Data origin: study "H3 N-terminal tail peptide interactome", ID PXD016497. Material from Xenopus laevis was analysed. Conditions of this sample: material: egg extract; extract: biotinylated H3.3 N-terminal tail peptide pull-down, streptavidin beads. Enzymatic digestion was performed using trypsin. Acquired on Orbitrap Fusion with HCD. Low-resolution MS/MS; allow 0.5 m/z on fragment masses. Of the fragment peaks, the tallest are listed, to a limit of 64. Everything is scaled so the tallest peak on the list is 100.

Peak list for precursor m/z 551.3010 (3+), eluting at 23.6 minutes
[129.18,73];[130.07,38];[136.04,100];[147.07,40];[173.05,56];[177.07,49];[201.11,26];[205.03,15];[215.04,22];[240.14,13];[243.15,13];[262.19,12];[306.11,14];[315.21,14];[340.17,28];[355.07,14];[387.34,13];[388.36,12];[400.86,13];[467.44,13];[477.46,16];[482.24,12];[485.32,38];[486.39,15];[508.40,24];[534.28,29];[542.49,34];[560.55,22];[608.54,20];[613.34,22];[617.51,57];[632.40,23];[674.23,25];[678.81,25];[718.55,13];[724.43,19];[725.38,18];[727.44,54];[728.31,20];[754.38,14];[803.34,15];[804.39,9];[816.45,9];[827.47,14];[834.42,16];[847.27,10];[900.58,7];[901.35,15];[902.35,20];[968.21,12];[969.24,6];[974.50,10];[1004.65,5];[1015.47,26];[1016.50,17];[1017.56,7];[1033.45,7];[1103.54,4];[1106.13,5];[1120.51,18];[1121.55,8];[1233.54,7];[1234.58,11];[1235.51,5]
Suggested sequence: GFTILSAEDKDSLKK [99%]
Monoisotopic mass: 1650.8829 Da
Error: -1.0 ppm
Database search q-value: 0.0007
Measured neutral mass: 1650.881 Da
Residues the ladder does not order: G1-F2, E8-D9, K10-K14
Peak annotations:
[129.18,73] <y1-H2O>;[130.07,38] <unknown>;[136.04,100] <unknown>;[147.07,40] <y1>;[173.05,56] <unknown>;[177.07,49] <a2>;[201.11,26] <unknown>;[205.03,15] <b2>;[215.04,22] <unknown>;[240.14,13] <unknown>;[243.15,13] <unknown>;[262.19,12] <unknown>;[306.11,14] <b3>;[315.21,14] <unknown>;[340.17,28] <unknown>;[355.07,14] <unknown>;[387.34,13] <unknown>;[388.36,12] <unknown>;[400.86,13] <unknown>;[467.44,13] <unknown>;[477.46,16] <unknown>;[482.24,12] <y8(2+)>;[485.32,38] <unknown>;[486.39,15] <unknown>;[508.40,24] <y9-H2O(2+)>;[534.28,29] <unknown>;[542.49,34] <unknown>;[560.55,22] <unknown>;[608.54,20] <y11-H2O(2+)>;[613.34,22] <unknown>;[617.51,57] <y11(2+)>;[632.40,23] <unknown>;[674.23,25] <y12(2+)>;[678.81,25] <unknown>;[718.55,13] <y6>;[724.43,19] <y13(2+)>;[725.38,18] <unknown>;[727.44,54] <unknown>;[728.31,20] <unknown>;[754.38,14] <unknown>;[803.34,15] <unknown>;[804.39,9] <unknown>;[816.45,9] <y7-NH3>;[827.47,14] <unknown>;[834.42,16] <unknown>;[847.27,10] <unknown>;[900.58,7] <unknown>;[901.35,15] <unknown>;[902.35,20] <unknown>;[968.21,12] <unknown>;[969.24,6] <unknown>;[974.50,10] <unknown>;[1004.65,5] <unknown>;[1015.47,26] <unknown>;[1016.50,17] <unknown>;[1017.56,7] <unknown>;[1033.45,7] <y9>;[1103.54,4] <y10-NH3>;[1106.13,5] <unknown>;[1120.51,18] <y10>;[1121.55,8] <y10 13C>;[1233.54,7] <y11>;[1234.58,11] <unknown>;[1235.51,5] <unknown>